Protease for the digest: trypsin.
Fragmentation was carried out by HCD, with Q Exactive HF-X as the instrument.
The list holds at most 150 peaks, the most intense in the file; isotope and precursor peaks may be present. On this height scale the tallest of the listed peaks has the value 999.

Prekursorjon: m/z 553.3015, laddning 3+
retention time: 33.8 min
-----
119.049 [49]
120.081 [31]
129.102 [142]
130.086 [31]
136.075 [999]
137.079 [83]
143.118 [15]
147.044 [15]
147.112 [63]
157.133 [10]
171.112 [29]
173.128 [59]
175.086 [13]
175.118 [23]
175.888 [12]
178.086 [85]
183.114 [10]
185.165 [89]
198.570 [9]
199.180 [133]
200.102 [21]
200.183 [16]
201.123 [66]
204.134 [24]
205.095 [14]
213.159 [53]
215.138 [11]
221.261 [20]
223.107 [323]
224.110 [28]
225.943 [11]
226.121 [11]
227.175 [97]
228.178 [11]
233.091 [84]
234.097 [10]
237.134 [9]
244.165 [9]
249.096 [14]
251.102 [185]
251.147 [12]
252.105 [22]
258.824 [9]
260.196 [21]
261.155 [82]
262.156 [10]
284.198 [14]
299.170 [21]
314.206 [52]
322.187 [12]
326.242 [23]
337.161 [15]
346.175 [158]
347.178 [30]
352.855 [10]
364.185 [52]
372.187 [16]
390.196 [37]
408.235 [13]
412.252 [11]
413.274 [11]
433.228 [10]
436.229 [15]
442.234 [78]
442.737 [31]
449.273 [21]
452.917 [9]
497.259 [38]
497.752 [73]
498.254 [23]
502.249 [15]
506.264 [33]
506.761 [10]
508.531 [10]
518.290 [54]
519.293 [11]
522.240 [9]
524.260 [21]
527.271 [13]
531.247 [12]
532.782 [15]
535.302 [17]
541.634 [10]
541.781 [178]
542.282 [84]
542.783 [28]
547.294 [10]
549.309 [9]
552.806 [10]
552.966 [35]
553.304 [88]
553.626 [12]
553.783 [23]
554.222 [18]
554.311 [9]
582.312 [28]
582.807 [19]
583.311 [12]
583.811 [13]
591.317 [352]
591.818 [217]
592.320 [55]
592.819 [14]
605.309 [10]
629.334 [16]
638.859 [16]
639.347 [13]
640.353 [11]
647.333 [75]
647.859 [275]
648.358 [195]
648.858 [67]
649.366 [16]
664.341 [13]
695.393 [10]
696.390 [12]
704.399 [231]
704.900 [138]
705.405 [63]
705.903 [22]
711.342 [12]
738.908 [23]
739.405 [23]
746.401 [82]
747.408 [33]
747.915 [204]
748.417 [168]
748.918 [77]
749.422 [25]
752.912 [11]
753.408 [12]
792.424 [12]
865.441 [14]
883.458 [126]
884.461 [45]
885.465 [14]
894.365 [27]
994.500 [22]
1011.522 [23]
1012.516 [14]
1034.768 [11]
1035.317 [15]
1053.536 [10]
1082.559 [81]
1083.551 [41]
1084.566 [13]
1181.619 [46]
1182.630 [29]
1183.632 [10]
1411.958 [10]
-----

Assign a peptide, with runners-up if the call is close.
YSLIVAQHVEKEGGK (very high, 99%)

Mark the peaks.
y1 = 147.11, y2 = 204.13, y3 = 261.16, y4 = 390.20, y5 = 518.29, y6 = 647.33, y7 = 746.40, y8 = 883.46, y8^2+ = 442.23, y9 = 1011.52, y9^2+ = 506.26, y10 = 1082.56, y10^2+ = 541.78, y11 = 1181.62, y11^2+ = 591.32, y12^2+ = 647.86, y13^2+ = 704.40, y14^2+ = 747.92, b2 = 251.10, b3 = 364.19, y1-H2O = 129.10, y1-NH3 = 130.09, y4-H2O = 372.19, y8-H2O = 865.44, y8-H2O^2+ = 433.23, y9-NH3 = 994.50, y9-H2O^2+ = 497.26, y9-NH3^2+ = 497.75, y10-H2O^2+ = 532.78, y11-H2O^2+ = 582.31, y12-H2O^2+ = 638.86, y12-NH3^2+ = 639.35, y13-H2O^2+ = 695.39, y14-H2O^2+ = 738.91, b2-H2O = 233.09, b3-H2O = 346.18, a2 = 223.11, prec-H2O^3+ = 547.29, prec^3+ = 553.30, internal VA-CO = 143.12, internal VA = 171.11, internal SL-CO = 173.13, internal SL-H2O = 183.11, internal IV-CO = 185.17, internal LI-CO = 199.18, internal AQ = 200.10, internal SL = 201.12, internal IV = 213.16, internal LI = 227.18, internal HV = 237.13, internal IVA = 284.20, internal VAQ = 299.17, internal SLI = 314.21, internal LIV = 326.24, internal AQH = 337.16, internal IVAQ = 412.25, internal SLIV = 413.27, internal VAQH = 436.23, imm(Y) = 136.08, imm(Y) M+1 = 137.08, internal LI-CO M+1 = 200.18, a2 M+1 = 224.11, internal LI M+1 = 228.18, b2-H2O M+1 = 234.10, b2 M+1 = 252.11, y3 M+1 = 262.16, b3-H2O M+1 = 347.18, y8^2+ M+1 = 442.74, y9-NH3^2+ M+1 = 498.25, y5 M+1 = 519.29, y10^2+ M+1 = 542.28, y10^2+ M+2 = 542.78, y11^2+ M+1 = 591.82, y11^2+ M+2 = 592.32, y11^2+ M+3 = 592.82, y12^2+ M+1 = 648.36, y12^2+ M+2 = 648.86, y12^2+ M+3 = 649.37, y13^2+ M+1 = 704.90, y13^2+ M+2 = 705.41, y13^2+ M+3 = 705.90, y14-H2O^2+ M+1 = 739.41, y7 M+1 = 747.41, y14^2+ M+1 = 748.42, y14^2+ M+2 = 748.92, y14^2+ M+3 = 749.42, y8 M+1 = 884.46, y8 M+2 = 885.47, y9 M+1 = 1012.52, y11 M+1 = 1182.63, y11 M+2 = 1183.63

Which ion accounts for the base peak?
Peak m/z 136.075 -> imm(Y): the immonium ion of tyrosine.